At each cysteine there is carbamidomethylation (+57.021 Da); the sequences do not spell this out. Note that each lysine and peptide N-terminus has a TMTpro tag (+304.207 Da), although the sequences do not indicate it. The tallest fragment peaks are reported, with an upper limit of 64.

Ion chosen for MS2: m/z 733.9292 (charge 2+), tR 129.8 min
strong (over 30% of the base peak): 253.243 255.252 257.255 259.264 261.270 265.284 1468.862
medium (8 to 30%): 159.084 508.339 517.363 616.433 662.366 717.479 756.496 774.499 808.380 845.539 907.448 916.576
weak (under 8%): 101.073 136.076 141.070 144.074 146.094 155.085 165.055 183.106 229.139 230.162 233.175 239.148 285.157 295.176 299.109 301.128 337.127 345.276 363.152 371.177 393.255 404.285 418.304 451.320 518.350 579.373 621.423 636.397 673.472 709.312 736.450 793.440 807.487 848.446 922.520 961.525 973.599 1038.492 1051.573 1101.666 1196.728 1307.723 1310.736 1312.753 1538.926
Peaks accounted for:
404.29,b1
517.36,b2
616.43,b3
717.48,b4
774.50,b5
845.54,b6
916.58,b7
973.60,b8
1101.67,b9
756.50,b5-H2O
1196.73,b10-H2O
136.08,immonium Y
Leading candidate: VLVTGAAGQIAY, probability 0.90
Modifications: only the fixed ones
Elemental formula: C61[13C]7H112N14[15N]2O19
Monoisotopic mass: 1465.8465 Da
Error: -1.8 ppm
Intensity explained: 13%
Cleavages seen: 9 of 11
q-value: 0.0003
Source protein: Malate dehydrogenase (Mdh1, G3HDQ2)
Residues: 7-18
Species: Cricetulus griseus
Precursor neutral mass: 1465.844 Da
Specificity: one end was not made by the enzyme

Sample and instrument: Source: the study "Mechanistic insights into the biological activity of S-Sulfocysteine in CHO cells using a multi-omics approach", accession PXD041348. Derived from Cricetulus griseus. The sample: run type: fraction series; strain: CHO-K1 GS; material: cells; extract: tryptic peptides, high pH reversed-phase fraction; fraction: fraction 3. Proteins were digested with trypsin. Measured on timsTOF Pro.